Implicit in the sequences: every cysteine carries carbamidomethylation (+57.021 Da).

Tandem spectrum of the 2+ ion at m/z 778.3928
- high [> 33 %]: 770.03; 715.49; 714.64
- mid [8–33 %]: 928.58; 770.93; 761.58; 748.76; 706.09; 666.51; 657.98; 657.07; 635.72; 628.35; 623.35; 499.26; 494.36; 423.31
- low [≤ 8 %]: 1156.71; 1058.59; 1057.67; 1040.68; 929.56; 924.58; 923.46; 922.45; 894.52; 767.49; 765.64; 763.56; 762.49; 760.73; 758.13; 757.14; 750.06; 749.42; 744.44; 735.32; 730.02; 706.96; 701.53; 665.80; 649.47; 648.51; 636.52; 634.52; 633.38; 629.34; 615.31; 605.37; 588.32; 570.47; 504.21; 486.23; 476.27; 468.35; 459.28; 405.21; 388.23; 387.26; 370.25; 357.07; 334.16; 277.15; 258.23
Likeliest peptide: RNVEEYMPHRPK [near certain]
Modified residues: none
Calculated mass: 1554.7725 Da
Share of listed intensity explained: 16%
Bond coverage: 6 of 11
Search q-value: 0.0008
Fragment matches: 657.07 -> b10^2 | 628.35 -> b5 | 499.26 -> b4 | 928.58 -> y7 | 922.45 -> b7 | 1057.67 -> y8 | 929.56 -> y7 13C | 629.34 -> b5 13C | 1058.59 -> y8 13C | 1156.71 -> b9 | 370.25 -> b3

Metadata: The sample material stems from Trypanosoma brucei brucei TREU927. Sample conditions: strain: TREU927; material: affinity-purified mitoribosomal small subunit assembly intermediate. For digestion, trypsin was used. The peptides were measured on LTQ Orbitrap Elite. Fragment m/z values are accurate only to about 0.5.